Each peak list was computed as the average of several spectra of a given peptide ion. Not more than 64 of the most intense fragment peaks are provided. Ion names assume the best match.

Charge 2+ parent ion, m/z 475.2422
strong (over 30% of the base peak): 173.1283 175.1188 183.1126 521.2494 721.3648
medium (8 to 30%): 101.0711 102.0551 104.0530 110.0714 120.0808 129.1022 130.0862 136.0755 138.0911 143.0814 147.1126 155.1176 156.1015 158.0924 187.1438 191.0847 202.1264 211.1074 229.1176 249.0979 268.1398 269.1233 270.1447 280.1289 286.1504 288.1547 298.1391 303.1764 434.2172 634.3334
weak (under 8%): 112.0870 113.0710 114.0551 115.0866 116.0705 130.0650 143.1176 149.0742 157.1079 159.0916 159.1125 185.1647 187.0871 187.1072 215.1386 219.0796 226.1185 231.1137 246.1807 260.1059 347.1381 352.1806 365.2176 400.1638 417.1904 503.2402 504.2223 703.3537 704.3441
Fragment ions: 175.1188 y1, 303.1764 y2, 434.2172 y3, 521.2494 y4, 634.3334 y5, 721.3648 y6, 229.1176 b2, 157.1079 y1-18, 158.0924 y1-17, 286.1504 y2-17, 417.1904 y3-17, 503.2402 y4-18, 504.2223 y4-17, 703.3537 y6-18, 704.3441 y6-17, 352.1806 y6-18^2, 211.1074 b2-18, 298.1391 b3-18, 102.0551 a1, 288.1547 a3, 159.1125 internal VS-28, 187.1072 internal VS, 191.0847 internal SM-28, 219.0796 internal SM, 260.1059 internal MQ, 347.1381 internal SMQ, 101.0711 imm(Q), 104.0530 imm(M), 112.0870 imm(R-17)
Proposed sequence: EVSLSMQR 0.99
Modified residues: none; Monoisotopic mass: 948.4699 Da; Matched intensity: 54%; Bonds covered: 6 of 7; Source protein: Tyrosine-protein kinase etk (etk, P38134); Position in protein: 680-687; Organism: Escherichia coli

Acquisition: Sample organism: Escherichia coli. Frag. method: HCD.